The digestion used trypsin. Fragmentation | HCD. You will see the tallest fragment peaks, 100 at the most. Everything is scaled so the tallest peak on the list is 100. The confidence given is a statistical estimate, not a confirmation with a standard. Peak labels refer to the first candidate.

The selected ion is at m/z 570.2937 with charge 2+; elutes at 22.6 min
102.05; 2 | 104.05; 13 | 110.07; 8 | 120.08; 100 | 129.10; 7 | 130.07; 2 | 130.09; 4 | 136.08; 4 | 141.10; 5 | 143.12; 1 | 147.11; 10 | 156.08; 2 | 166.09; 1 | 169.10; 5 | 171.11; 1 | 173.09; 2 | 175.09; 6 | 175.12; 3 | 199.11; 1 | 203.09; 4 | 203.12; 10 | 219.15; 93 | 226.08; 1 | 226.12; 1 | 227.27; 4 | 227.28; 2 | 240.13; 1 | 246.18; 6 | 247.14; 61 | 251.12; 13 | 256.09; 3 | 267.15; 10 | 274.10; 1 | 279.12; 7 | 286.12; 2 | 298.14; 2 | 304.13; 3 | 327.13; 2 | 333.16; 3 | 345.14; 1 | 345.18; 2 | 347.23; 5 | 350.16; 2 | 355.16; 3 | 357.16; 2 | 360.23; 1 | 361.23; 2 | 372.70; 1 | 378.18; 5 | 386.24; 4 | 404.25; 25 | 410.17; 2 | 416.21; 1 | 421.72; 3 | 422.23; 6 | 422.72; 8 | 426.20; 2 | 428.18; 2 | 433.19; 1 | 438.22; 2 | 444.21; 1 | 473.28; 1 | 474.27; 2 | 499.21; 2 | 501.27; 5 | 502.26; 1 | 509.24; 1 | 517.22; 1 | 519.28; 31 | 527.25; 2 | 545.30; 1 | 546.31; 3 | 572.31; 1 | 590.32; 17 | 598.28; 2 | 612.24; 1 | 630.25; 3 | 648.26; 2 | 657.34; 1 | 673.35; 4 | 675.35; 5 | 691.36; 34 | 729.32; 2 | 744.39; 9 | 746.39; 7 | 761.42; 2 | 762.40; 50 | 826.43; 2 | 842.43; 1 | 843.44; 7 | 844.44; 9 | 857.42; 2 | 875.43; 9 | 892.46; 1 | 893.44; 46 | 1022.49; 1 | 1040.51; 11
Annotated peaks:
* 104.05 = M immonium
* 120.08 = F immonium
* 129.10 = y1-H2O
* 130.09 = y1-NH3
* 147.11 = y1
* 173.09 = int. AT
* 175.09 = int. MA-CO
* 203.09 = int. MA
* 219.15 = a2
* 246.18 = y2
* 247.14 = b2
* 251.12 = int. FM-CO
* 256.09 = int. N(+0.98)GT-H2O
* 274.10 = int. N(+0.98)GT
* 279.12 = int. FM
* 286.12 = int. MAT-H2O
* 304.13 = int. MAT
* 345.14 = int. TAN(+0.98)G
* 347.23 = y3
* 350.16 = int. FMA
* 372.70 = y8-H2O 2+
* 378.18 = b3
* 386.24 = y4-H2O
* 404.25 = y4
* 438.22 = y9-H2O 2+
* 501.27 = y5-H2O
* 502.26 = y5-NH3
* 519.28 = y5
* 572.31 = y6-H2O
* 590.32 = y6
* 673.35 = y7-H2O
* 691.36 = y7
* 744.39 = y8-H2O
* 762.40 = y8
* 875.43 = y9-H2O
* 893.44 = y9
* 1022.49 = y10-H2O
* 1040.51 = y10
Sequences that fit:
#1 VFMATAN(+0.98)GTVK (prob. 0.99)
Modifications: deamidation on N7 | Chemical formula: C50H82N12O16S | Precursor error: +3.2 ppm | Share of listed intensity explained: 78% | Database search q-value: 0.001 | Neutral mass: 1138.573 Da